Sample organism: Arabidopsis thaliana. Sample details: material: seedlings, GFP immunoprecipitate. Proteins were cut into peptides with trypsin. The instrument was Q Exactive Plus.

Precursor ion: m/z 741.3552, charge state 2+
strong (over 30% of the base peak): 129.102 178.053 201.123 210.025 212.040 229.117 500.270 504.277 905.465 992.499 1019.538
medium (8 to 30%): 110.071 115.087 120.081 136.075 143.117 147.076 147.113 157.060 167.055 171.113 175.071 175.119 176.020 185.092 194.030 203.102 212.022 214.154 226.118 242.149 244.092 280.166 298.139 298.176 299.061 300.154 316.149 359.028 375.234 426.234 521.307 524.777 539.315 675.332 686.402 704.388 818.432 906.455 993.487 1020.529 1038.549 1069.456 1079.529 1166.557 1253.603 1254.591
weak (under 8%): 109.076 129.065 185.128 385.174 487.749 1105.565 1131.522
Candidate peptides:
1. DLSSSSSNSIESLR, 99%
Chemical formula: C58H100N18O27
Calculated mass: 1480.7005 Da
Explained intensity: 34%
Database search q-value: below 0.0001
Order taken from the database: D1-L2, S9-I10, S12-L13
Interpreted peaks: 201.12 = a2 | 229.12 = b2 | 905.47 = y8 | 992.50 = y9 | 504.28 = y4 | 1079.53 = y10 | 1166.56 = y11 | 1253.60 = y12 | 175.12 = y1 | 704.39 = y6 | 298.14 = b3-H2O | 818.43 = y7 | 316.15 = b3 | 375.23 = y3 | 675.33 = y13-NH3++ | 487.75 = y9-H2O++ | 385.17 = b4-H2O